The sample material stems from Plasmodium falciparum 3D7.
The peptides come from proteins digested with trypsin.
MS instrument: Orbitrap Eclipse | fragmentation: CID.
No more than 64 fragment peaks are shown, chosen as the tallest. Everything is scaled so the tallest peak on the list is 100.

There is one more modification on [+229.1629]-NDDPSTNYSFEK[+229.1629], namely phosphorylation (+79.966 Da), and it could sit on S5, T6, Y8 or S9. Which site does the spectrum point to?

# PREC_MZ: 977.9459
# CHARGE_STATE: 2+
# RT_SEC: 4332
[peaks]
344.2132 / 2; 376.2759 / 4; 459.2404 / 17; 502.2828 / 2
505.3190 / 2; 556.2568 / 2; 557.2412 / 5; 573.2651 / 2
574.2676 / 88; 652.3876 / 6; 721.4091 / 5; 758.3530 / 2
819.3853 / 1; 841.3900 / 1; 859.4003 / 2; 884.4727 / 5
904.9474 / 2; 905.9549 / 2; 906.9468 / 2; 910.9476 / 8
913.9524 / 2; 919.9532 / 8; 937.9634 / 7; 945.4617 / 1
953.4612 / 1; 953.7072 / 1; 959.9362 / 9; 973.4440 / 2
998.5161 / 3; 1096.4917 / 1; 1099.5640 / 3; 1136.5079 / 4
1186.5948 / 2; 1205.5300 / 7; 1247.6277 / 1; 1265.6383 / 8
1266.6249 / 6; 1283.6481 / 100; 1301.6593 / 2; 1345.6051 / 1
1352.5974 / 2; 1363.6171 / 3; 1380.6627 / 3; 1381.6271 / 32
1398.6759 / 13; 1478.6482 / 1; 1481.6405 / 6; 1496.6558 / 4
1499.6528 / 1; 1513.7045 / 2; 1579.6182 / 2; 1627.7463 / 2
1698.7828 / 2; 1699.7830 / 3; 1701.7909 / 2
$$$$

The modification is located at S9, i.e. [+229.1629]-NDDPSTNYS[+79.9663]FEK[+229.1629]. It is S9, and not Y8, that fits y4 at 819.3853 and b8 at 1136.5079. S9 accounts for b6 at 859.4003, b7 at 973.4440 and b8 at 1136.5079, which T6 cannot do. S9 fits b5 at 758.3530, b6 at 859.4003 and b8 at 1136.5079; the alternative, S5, fails to.

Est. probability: 99%
Assigned peaks: y1 (376.2759), y2 (505.3190), y3 (652.3876), y4 (819.3853), y6 (1096.4917), y9 (1381.6271), y10 (1496.6558), b1 (344.2132), b2 (459.2404), b3 (574.2676), b5 (758.3530), b6 (859.4003), b7 (973.4440), b8 (1136.5079), b11 (1579.6182), y4-H3PO4 (721.4091), y5-H3PO4 (884.4727), y6-H3PO4 (998.5161), y7-H3PO4 (1099.5640), y8-H3PO4 (1186.5948), y9-H3PO4 (1283.6481), y9-H2O (1363.6171), y10-H3PO4 (1398.6759), y10-H2O (1478.6482), y11-H3PO4 (1513.7045), b3-H2O (556.2568), b3-NH3 (557.2412), b6-H2O (841.3900), b9-H3PO4 (1205.5300), b10-H3PO4 (1352.5974), b11-H3PO4 (1481.6405)